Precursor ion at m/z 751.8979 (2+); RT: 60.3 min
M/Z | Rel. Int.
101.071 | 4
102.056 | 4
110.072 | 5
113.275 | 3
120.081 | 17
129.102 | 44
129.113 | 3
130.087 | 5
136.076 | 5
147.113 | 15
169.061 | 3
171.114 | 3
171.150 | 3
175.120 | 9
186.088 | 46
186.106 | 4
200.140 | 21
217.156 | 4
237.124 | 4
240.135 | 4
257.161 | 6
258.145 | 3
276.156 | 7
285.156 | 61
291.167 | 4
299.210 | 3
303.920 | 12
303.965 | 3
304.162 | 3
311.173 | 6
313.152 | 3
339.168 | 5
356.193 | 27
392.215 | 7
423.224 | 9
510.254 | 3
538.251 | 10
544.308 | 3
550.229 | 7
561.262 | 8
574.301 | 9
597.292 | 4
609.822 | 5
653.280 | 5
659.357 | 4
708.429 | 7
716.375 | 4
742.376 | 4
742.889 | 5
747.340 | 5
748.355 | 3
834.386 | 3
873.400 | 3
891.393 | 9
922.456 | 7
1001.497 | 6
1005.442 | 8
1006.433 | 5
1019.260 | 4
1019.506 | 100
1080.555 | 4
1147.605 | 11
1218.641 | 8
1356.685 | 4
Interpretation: ANVAKPGLVDDFEK
Probability correct: 0.99
Modifications: none
Elemental formula: C67H107N17O22
Theoretical neutral mass: 1501.7777 Da
Mass error: +2.4 ppm
Matched intensity: 76%
Cleavages seen: 11 of 13
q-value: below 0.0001
Species: Mus musculus
Precursor neutral mass: 1501.781 Da
Order not shown by the fragments: G7-V9
Fragment annotation:
- E immonium, 102.056
- F immonium, 120.081
- y1-H2O, 129.102
- y1-NH3, 130.087
- y1, 147.113
- b2-NH3, 169.061
- int VA, 171.114
- b2, 186.088
- int AK, 200.140
- a3, 257.161
- y2-H2O, 258.145
- y2, 276.156
- b3, 285.156
- int VAK, 299.210
- b7-NH3 2+, 311.173
- b4-NH3, 339.168
- b4, 356.193
- y3, 423.224
- y9 2+, 510.254
- y4, 538.251
- y10 2+, 574.301
- int PGLVDD, 597.292
- y11 2+, 609.822
- y5, 653.280
- y12 2+, 659.357
- y13 2+, 716.375
- parent-H2O 2+, 742.889
- y8, 922.456
- y9-H2O, 1001.497
- y9, 1019.506
- y10, 1147.605
- y11, 1218.641
- b13, 1356.685

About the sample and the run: The sample was taken from Mus musculus. Conditions of this sample: genotype: wild type; health: healthy. The sample was digested using trypsin. The fragmentation method was HCD, and the measurements were made on Q Exactive HF-X.